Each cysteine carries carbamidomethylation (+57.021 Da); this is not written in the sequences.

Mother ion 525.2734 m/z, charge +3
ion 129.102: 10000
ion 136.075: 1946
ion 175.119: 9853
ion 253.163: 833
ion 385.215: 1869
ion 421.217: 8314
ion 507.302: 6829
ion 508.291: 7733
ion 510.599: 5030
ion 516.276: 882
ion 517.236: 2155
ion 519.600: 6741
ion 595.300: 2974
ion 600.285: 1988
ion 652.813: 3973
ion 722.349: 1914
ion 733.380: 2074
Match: LRDAGRGDETQVTR (0.90)
Modifications: none | Elemental formula: C62H108N24O24 | Monoisotopic mass: 1572.7968 Da | Explained intensity: 54% | Backbone bonds with an ion: 5 of 13 | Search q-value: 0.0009 | Protein: Efflux transporter (PP_0179, Q88RF1) | Protein's organism: Pseudomonas putida
Explained peaks:
175.119	y(1)
421.217	b(8)^2+
519.600	parent-NH3^3+
652.813	y(12)^2+
595.300	y(11)^2+
733.380	y(6)
600.285	b(11)^2+
722.349	y(13)-NH3^2+
385.215	b(3)
253.163	b(2)-NH3

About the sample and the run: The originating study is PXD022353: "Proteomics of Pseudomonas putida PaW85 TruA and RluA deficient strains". Sample from Pseudomonas putida KT2440. Conditions of this sample: strain: PaW85 (KT2440 isogenic); material: whole cells; genotype: wild type; medium: M9 glucose + casamino acids; time: mid-log phase. Peptides were generated by digestion with trypsin. What were the spectra measured on? LTQ Orbitrap XL.